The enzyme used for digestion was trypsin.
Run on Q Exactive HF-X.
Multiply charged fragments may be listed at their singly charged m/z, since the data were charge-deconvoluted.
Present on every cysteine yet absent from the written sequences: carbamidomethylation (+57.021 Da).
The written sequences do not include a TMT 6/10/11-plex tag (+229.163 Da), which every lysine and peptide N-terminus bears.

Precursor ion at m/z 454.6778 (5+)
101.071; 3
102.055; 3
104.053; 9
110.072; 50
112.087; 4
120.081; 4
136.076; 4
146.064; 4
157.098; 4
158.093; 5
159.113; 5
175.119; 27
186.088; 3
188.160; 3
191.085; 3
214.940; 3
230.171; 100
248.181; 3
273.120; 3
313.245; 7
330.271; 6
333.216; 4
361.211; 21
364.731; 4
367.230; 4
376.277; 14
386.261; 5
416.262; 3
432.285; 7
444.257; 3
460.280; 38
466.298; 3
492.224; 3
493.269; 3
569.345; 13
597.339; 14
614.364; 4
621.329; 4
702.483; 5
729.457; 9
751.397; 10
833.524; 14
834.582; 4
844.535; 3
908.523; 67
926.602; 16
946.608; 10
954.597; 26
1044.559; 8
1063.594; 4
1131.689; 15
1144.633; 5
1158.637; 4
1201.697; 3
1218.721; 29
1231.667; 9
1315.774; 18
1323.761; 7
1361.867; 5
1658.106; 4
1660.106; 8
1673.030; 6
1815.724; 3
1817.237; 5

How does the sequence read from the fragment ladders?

At charge 5+, a precursor m/z of 454.6778 gives a neutral mass of 2268.353 Da.

y series, read from the C-terminus, beginning at water plus a proton (19.018):
y1 175.119: +156.101 = R
y? 702.483: +527.364 = residues left unassigned
y? 833.524: +131.041 = M
y? 946.608: +113.084 = L/I
y? 1131.689: +185.081 = a gap that could be A + N, or G + Q
y? 1218.721: +87.032 = S
y? 1315.774: +97.053 = P
y? 1673.030: +357.256 = K(+229.16)
From the last y ion to the whole peptide (MH+): 596.33 = residues left unassigned

We read the b series from the N-terminus, starting from a proton (1.007):
b1 361.211: +360.204 = M with the terminal +229.16
b2 460.280: +99.069 = V
b3 597.339: +137.059 = H
b4 954.597: +357.258 = K(+229.16)
b? 1323.761: +369.164 = residues left unassigned

From these steps alone: MVHKPS{185.081}LM{527.364}R. L is written for L/I.

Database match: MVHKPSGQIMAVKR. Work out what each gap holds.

- GQ: calculated 185.080, observed 185.081
- AVK[+229.1629]: calculated 527.363, observed 527.364
Peptide mass: 2268.353 Da (calculated).

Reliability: confident
Ions assigned: immonium Q 101.071; immonium M 104.053; immonium H 110.072; immonium R-NH3 112.087; y1-NH3 158.093; y1 175.119; internal GQ 186.088; whole tag 230.171; internal SGQ 273.120; a1 333.216; b1 361.211; a2 432.285; b2 460.280; a3 569.345; b3 597.339; y4 702.483; y5 833.524; a4 926.602; y6 946.608; b4 954.597; y8 1131.689; y9-NH3 1201.697; y9 1218.721; y10 1315.774; b8 1323.761; y11 1673.030